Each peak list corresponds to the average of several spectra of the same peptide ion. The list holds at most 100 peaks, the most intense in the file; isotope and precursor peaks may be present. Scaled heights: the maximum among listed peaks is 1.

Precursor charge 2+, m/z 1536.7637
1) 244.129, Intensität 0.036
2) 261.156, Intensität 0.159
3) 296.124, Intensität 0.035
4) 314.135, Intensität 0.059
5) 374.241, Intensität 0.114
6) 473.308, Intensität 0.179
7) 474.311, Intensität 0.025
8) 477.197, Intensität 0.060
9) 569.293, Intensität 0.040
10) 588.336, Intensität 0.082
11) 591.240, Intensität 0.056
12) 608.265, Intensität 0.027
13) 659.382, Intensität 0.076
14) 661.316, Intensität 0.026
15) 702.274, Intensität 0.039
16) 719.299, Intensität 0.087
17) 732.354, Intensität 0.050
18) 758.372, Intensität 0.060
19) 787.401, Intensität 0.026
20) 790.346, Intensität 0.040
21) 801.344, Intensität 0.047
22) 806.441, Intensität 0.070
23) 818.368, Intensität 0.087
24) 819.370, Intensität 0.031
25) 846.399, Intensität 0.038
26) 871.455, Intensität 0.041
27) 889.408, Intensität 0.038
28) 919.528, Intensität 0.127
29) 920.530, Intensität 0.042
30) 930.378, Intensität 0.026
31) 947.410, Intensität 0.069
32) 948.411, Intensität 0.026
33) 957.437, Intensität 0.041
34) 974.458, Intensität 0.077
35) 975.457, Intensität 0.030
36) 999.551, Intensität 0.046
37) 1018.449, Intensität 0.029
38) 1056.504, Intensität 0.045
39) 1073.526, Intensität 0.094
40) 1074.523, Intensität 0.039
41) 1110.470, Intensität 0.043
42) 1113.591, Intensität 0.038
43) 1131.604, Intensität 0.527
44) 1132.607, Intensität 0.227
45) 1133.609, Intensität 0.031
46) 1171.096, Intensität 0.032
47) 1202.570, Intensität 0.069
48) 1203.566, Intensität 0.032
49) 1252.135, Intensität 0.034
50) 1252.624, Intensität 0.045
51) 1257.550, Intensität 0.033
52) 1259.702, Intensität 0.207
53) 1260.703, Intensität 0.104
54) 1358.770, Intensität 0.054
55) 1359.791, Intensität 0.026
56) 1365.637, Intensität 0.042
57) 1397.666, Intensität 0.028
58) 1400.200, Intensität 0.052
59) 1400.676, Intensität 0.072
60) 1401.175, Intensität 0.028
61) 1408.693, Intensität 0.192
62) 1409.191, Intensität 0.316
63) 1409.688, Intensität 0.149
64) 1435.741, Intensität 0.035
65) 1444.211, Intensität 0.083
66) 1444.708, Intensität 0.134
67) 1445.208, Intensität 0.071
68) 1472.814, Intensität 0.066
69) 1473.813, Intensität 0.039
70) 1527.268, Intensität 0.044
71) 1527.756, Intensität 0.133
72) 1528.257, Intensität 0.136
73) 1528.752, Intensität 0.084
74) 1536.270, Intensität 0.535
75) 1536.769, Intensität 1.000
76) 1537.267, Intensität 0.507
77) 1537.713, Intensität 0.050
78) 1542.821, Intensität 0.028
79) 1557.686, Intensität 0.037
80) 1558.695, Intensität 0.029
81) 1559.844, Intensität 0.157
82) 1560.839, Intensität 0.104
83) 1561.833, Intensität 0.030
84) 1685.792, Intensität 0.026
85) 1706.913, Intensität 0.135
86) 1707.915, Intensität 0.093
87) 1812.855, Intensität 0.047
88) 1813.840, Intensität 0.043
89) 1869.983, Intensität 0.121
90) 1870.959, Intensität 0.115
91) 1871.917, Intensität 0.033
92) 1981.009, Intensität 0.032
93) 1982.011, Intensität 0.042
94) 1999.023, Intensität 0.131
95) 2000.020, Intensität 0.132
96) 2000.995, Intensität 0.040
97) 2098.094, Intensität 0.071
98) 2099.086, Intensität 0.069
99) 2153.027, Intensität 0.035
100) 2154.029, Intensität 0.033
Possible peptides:
  LAAPSEYN[Deamidated]QVEYFSNVKPDLFADVINK	about even
  LAAPSEYNQVEYFSN[Deamidated]VKPDLFADVINK	less likely
  LAAPSEYNQ[Deamidated]VEYFSNVKPDLFADVINK	less likely
Positional isomers that this scan does not fully resolve.
Source protein: Cytochrome bo(3) ubiquinol oxidase subunit 2 (cyoA, P0ABJ1)
Location: 254-280
Organism: Escherichia coli
Annotated peaks (top candidate):
* 244.129 = y2-17
* 261.156 = y2
* 296.124 = int PSE-18
* 314.135 = int PSE
* 374.241 = y3
* 473.308 = y4
* 474.311 = y4 isotope
* 477.197 = int PSEY
* 569.293 = b6
* 588.336 = y5
* 732.354 = b7
* 806.441 = y7
* 919.528 = y8
* 920.530 = y8 isotope
* 957.437 = b9-18
* 1056.504 = b10-18
* 1131.604 = y10
* 1132.607 = y10 isotope
* 1133.609 = y10 2nd isotope
* 1171.096 = y20^2+
* 1259.702 = y11
* 1260.703 = y11 isotope
* 1358.770 = y12
* 1359.791 = y12 isotope
* 1400.676 = y24-17^2+
* 1401.175 = y24-17^2+ isotope
* 1472.814 = y13
* 1473.813 = y13 isotope
* 1527.756 = prec-18^2+
* 1528.257 = prec-18^2+ isotope
* 1528.752 = prec-18^2+ 2nd isotope
* 1536.769 = prec^2+
* 1537.267 = prec^2+ isotope
* 1542.821 = y14-17
* 1559.844 = y14
* 1560.839 = y14 isotope
* 1561.833 = y14 2nd isotope
* 1706.913 = y15
* 1707.915 = y15 isotope
* 1869.983 = y16
* 1870.959 = y16 isotope
* 1981.009 = y17-18
* 1982.011 = y17-18 isotope
* 1999.023 = y17
* 2000.020 = y17 isotope
* 2000.995 = y17 2nd isotope
* 2098.094 = y18
* 2099.086 = y18 isotope

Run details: The biological material was derived from Escherichia coli. The fragmentation method was HCD.